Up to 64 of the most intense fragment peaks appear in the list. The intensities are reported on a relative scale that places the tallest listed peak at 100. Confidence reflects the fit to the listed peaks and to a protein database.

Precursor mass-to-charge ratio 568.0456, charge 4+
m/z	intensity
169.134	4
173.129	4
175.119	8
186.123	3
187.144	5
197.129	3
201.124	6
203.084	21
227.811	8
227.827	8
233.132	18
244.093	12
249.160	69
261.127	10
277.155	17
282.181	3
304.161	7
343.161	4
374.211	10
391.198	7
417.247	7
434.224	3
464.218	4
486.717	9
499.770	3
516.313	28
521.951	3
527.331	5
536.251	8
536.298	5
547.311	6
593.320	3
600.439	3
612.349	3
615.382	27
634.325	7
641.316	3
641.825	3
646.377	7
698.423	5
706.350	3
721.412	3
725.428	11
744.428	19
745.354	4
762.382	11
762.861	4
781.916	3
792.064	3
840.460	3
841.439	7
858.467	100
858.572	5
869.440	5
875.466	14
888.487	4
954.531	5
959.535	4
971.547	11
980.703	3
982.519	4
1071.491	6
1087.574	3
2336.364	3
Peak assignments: 434.22 (y4) | 547.31 (y5 +I) | 646.38 (y6 +V) | 486.72 (b9^2+) | 1071.49 (b10 +V) | 536.25 (b10^2+) | 641.32 (b12^2+ +PL) | 762.86 (b14^2+ +EN) | 201.12 (y2-NH3)
Likeliest peptide: TGNRGYHADVPLENVVIESAK
Probability correct: 90%
Not ruled out: none found
Modified residues: none
Calculated mass: 2268.1499 Da
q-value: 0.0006

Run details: The protein sample was treated with trypsin for digestion. Acquisition was done on Orbitrap Exploris 240.